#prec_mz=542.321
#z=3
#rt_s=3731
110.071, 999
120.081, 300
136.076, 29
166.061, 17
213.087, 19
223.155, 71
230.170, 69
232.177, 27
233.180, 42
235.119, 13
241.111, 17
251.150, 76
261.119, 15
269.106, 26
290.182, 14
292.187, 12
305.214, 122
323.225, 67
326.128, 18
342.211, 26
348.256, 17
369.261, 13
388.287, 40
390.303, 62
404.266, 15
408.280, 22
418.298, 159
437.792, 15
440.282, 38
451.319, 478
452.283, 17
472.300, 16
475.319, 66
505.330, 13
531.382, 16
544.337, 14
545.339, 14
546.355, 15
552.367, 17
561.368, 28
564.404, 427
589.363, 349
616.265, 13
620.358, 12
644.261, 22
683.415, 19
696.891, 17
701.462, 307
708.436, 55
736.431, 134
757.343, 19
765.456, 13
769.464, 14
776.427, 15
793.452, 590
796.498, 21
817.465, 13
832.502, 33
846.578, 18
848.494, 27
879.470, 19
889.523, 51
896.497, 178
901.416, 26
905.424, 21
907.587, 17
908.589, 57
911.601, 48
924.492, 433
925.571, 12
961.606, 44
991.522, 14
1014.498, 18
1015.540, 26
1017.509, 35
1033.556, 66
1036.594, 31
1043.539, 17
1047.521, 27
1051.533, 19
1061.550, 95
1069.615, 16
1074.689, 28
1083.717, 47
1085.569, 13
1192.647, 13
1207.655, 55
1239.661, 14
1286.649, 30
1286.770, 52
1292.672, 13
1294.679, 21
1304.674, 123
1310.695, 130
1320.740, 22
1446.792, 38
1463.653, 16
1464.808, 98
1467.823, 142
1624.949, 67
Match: [TMTpro]-IGNFGMHLK[TMTpro] (99%)
Modified residues: a TMTpro tag on the N-terminus and a TMTpro tag on K9; Chemical formula: C62[13C]14H123N15[15N]4O17S; Calculated mass: 1623.9416 Da; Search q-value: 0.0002; Protein match: TNF receptor-associated factor 6 (Traf6, B5DF45); Protein positions: 365-373; Observed mass: 1623.941 Da
Matched peaks: 451.319: y1, 564.404: y2, 701.462: y3, 832.502: y4, 889.523: y5, 1036.594: y6, 1207.655: y8, 418.298: b1, 475.319: b2, 589.363: b3, 736.431: b4, 793.452: b5, 924.492: b6, 1061.550: b7, 776.427: b5-17, 1043.539: b7-18, 390.303: a1, 561.368: a3, 708.436: a4, 765.456: a5, 896.497: a6, 1033.556: a7, 1624.949: parent, 223.155: int. HL-28, 241.111: int. MH-28, 251.150: int. HL, 269.106: int. MH, 326.128: int. GMH, 110.071: Imm-H, 120.081: Imm-F, 305.214: tag ion

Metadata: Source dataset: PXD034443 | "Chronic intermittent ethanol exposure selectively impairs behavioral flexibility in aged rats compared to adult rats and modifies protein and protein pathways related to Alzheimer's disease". Source species: Rattus norvegicus. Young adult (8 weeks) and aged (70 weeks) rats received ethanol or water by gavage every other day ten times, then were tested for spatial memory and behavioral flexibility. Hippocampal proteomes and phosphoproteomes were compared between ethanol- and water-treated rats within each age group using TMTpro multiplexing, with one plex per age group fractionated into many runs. Hippocampus homogenized in 8 M urea/HEPES by sonication, reduced with TCEP, alkylated with iodoacetamide, trypsin digested; TMTpro labelled, fractionated, phosphopeptides enriched for phospho runs; analysed on Q Exactive HF. Sample conditions: material: hippocampus; time: aged (70 weeks old at start); tmt mix: ethanol gavage and water gavage rats; fraction: 21. Proteolytic enzyme: trypsin. The peptides were measured on Q Exactive HF.